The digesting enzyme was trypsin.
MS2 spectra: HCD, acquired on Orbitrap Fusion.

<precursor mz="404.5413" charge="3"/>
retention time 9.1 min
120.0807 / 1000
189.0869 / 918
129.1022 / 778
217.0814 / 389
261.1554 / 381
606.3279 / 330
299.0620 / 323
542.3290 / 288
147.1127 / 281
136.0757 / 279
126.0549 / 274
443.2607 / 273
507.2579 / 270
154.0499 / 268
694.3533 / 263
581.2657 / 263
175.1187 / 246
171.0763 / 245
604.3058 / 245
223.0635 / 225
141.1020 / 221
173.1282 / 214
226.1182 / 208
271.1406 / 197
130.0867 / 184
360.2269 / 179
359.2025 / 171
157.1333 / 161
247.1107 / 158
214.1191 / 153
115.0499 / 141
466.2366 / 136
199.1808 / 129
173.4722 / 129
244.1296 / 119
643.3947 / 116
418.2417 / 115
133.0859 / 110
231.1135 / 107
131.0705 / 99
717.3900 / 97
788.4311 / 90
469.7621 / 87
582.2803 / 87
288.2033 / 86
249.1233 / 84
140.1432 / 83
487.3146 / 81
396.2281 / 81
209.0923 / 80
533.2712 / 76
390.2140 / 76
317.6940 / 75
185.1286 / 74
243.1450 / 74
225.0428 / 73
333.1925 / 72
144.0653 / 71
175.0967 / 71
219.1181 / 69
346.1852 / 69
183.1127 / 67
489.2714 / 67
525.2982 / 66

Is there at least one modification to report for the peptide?
Yes. Modification list: a diglycine remnant of ubiquitin on K4 and oxidation on M6.

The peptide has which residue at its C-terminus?
Lysine, symbol K.

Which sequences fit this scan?
SEFK[GG]VM[Oxidation]VNK, 99%

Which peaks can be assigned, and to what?
immonium F = 120.0807 | y1-H2O = 129.1022 | y1-NH3 = 130.0867 | y1 = 147.1127 | a2 = 189.0869 | b2 = 217.0814 | y2-H2O = 243.1450 | y2-NH3 = 244.1296 | y2 = 261.1554 | y3 = 360.2269 | y4-CH4SO = 443.2607 | y4 = 507.2579 | y5-CH4SO = 542.3290 | y5 = 606.3279

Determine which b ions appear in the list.
b2.

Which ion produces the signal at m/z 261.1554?
The peak at m/z 261.1554 is assigned to y2, which represents the last 2 residues (NK), charge 1+.

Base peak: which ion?
At m/z 120.0807 the ion is immonium F, which denotes the immonium ion of phenylalanine.

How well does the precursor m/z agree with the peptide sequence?
The calculated value is m/z 404.5411, and the resulting error is +0.4 ppm.